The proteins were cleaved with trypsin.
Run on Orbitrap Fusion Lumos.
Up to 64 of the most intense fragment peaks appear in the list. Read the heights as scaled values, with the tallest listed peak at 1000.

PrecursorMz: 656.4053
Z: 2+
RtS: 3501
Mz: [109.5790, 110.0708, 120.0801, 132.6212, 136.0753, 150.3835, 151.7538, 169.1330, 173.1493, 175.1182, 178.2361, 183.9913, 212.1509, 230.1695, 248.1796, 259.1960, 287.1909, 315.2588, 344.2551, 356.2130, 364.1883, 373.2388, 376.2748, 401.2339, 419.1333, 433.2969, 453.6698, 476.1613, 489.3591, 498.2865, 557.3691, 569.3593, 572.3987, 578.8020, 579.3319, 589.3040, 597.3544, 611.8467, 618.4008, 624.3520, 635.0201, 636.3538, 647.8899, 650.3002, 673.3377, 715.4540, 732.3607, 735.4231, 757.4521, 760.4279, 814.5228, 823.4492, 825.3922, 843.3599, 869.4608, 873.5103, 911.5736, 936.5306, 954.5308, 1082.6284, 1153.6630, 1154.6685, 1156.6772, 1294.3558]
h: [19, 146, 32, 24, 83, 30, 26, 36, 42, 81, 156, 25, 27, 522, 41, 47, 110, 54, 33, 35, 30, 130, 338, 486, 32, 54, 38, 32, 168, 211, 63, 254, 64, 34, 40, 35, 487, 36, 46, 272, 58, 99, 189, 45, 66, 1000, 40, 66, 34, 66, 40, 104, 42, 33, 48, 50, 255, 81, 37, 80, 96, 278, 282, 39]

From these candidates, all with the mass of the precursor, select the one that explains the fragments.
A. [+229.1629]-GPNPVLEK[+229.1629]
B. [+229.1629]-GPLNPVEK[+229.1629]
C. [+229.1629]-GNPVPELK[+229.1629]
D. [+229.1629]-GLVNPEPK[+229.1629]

Candidate C. Count the b and y ions that match: 6 for A, 3 for B, 12 for C and 3 for D.

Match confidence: 99%
Marked peaks:
| m/z | ion |
|---|---|
| 230.17 | intact tag |
| 259.20 | a1 |
| 287.19 | b1 |
| 373.24 | a2 |
| 376.27 | y1 |
| 401.23 | b2 |
| 489.36 | y2 |
| 498.29 | b3 |
| 569.36 | a4 |
| 597.35 | b4 |
| 618.40 | y3 |
| 647.89 | p-NH3++ |
| 715.45 | y4 |
| 814.52 | y5 |
| 823.45 | b6 |
| 911.57 | y6 |
| 936.53 | b7 |